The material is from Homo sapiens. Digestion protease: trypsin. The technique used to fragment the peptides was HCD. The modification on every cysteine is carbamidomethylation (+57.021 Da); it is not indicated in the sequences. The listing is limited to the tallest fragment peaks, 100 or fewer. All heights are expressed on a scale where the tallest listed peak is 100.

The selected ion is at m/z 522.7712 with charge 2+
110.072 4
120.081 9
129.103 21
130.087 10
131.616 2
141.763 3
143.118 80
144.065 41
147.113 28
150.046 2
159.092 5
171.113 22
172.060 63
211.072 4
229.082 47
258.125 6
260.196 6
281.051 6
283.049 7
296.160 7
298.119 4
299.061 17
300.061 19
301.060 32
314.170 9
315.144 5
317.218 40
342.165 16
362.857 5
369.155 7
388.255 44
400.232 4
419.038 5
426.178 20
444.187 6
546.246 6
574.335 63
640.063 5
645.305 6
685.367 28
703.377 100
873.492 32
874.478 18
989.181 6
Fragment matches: 703.377 y6, 143.118 GL-CO internal, 574.335 y5, 172.060 b1, 229.082 b2, 388.255 y4, 144.065 a1, 317.218 y3, 685.367 y6-H2O, 147.113 y1, 171.113 GL internal, 129.103 y1-H2O, 342.165 b3, 130.087 y1-NH3, 314.170 a3, 444.187 EWAG internal, 260.196 y2, 258.125 WA internal, 315.144 WAG internal, 159.092 imm W, 211.072 b2-H2O
Possible sequences:
- [Acetyl]-EGLEWAGLK [secure, 99%]
Modifications: acetylation on the N-terminus | Formula: C48H73N11O15 | Protein match: S-methylmethionine--homocysteine S-methyltransferase BHMT2 (BHMT2, Q9H2M3) | Organism: Homo sapiens | Neutral mass: 1043.528 Da